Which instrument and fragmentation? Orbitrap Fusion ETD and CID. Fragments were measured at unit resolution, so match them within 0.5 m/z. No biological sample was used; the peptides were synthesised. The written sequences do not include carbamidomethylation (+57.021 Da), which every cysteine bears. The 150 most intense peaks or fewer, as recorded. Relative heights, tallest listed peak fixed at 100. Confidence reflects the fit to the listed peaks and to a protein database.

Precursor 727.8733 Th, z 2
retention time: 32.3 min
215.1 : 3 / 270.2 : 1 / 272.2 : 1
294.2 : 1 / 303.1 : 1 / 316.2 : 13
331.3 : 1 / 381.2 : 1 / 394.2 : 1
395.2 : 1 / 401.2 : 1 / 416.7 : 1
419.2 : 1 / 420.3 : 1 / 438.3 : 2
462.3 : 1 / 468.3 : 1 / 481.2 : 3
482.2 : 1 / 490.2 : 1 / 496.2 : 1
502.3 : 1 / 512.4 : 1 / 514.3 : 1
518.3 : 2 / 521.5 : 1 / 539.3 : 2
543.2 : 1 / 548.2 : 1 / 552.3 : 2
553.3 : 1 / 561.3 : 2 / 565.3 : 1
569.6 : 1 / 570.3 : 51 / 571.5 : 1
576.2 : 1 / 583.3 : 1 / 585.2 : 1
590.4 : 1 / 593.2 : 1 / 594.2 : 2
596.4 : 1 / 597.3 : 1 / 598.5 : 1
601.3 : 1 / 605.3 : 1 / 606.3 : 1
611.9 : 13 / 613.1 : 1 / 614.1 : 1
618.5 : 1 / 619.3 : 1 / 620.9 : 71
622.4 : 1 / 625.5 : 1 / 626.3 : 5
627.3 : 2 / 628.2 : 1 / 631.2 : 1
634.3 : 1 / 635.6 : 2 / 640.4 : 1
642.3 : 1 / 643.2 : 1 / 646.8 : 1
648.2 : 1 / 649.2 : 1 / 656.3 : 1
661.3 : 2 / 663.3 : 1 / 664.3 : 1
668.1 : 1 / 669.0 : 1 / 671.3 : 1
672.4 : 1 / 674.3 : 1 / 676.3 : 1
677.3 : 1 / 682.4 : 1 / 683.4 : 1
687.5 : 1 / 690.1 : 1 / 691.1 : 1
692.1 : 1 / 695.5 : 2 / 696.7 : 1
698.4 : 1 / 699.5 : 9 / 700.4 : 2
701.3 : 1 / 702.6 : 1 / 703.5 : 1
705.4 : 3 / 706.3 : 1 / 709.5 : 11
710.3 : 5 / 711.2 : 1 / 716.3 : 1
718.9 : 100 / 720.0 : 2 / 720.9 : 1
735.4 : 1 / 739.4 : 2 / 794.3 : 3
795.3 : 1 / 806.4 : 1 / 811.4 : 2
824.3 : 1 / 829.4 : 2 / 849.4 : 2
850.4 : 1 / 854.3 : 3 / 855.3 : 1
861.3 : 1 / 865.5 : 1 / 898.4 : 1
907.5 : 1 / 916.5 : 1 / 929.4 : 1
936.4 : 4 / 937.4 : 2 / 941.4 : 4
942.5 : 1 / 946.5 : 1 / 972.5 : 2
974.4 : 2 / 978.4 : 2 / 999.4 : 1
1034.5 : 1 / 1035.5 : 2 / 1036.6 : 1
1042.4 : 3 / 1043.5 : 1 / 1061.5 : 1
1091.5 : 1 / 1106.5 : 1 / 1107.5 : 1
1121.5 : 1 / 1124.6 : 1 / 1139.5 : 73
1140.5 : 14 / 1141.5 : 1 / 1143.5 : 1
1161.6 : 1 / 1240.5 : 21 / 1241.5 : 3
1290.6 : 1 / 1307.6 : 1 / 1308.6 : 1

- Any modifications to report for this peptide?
  None.

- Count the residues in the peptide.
  14 residues.

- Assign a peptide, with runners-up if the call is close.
  TLTPTSDISTGSFK
Match probability: 0.99

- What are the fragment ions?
  215.1 b2 | 316.2 b3 | 539.3 y5 | 561.3 y11-H2O++ | 570.3 y11++ | 611.9 y12-H2O++ | 620.9 y12++ | 626.3 y6 | 627.3 y6 M+1 | 718.9 precursor-H2O++ | 739.4 y7 | 829.4 b8 | 854.3 y8 | 855.3 y8 M+1 | 941.4 y9 | 942.5 y9 M+1 | 1042.4 y10 | 1043.5 y10 M+1 | 1139.5 y11 | 1140.5 y11 M+1 | 1240.5 y12 | 1241.5 y12 M+1

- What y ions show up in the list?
  y5, y6, y7, y8, y9, y10, y11 and y12.

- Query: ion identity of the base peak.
  m/z 718.9 is labelled precursor-H2O++, which refers to the whole peptide after loss of water.